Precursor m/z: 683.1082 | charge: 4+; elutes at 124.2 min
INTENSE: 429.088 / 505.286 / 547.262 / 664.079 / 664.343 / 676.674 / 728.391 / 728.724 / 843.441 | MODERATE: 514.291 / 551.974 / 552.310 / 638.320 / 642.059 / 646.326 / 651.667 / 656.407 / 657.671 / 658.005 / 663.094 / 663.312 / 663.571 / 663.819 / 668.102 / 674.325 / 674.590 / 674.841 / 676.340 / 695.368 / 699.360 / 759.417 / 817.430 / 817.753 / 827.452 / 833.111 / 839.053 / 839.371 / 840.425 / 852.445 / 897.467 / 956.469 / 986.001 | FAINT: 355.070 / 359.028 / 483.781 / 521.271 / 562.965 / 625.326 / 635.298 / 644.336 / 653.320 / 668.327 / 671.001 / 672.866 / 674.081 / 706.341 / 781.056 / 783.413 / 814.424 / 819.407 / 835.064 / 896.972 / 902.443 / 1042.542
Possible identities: no confident match
Precursor neutral mass: 2728.404 Da

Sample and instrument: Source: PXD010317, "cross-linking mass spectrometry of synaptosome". Taxon: Mus musculus. For digestion, trypsin was used. The mass spectrometer used was LTQ Orbitrap Elite, with CID as the fragmentation method.